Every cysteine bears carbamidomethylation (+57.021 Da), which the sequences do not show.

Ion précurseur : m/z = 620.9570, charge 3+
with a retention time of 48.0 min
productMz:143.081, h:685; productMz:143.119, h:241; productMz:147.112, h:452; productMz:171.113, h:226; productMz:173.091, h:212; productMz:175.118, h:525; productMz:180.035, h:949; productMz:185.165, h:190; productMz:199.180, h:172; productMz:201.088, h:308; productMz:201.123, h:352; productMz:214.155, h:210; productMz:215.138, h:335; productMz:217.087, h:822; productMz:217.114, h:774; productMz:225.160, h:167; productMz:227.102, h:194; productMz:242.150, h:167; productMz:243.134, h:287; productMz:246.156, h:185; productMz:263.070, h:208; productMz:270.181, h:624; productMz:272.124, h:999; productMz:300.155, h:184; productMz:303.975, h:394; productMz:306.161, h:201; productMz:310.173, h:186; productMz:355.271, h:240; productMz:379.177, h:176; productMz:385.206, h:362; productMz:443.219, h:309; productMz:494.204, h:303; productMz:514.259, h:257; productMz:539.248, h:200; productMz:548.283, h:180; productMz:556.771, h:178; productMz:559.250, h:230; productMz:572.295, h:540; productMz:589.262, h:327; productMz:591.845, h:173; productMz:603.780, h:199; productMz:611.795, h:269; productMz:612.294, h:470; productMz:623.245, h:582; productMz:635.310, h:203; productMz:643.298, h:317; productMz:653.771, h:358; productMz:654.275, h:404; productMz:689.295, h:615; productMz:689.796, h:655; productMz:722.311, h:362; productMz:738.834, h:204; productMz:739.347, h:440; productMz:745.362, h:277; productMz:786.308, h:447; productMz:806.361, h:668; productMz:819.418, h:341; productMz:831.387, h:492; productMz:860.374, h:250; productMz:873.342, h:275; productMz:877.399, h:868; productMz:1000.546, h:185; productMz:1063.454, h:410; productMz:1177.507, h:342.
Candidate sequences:
  AAELVAENGEAYEAHMR, probability 99%
Modified residues: none
Calculated mass: 1859.8472 Da
Precursor mass error: +1.1 ppm
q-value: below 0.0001
From protein: Selenocysteine lyase (SCLY, A2VDS1)
Location: 301-317
Taxon: Bos taurus
Order not fixed by the main ion series: G9-E10
Assignments: 272.12 is b3, 877.40 is y7, 143.08 is b2, 806.36 is y6, 689.80 is y12(2+) iso1, 689.30 is y12(2+), 175.12 is y1, 1063.45 is y9, 654.28 is y11(2+) iso1, 385.21 is b4, 653.77 is y11(2+), 1177.51 is y10, 589.26 is y10(2+), 643.30 is y5, 443.22 is y3, 514.26 is y4, 860.37 is y7-NH3, 738.83 is y13(2+), 306.16 is y2, 300.16 is int VAE

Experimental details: Taxon: Bos taurus. The sample: material: testes parenchyma. Proteolysis was carried out with trypsin. Setup: Q Exactive, HCD.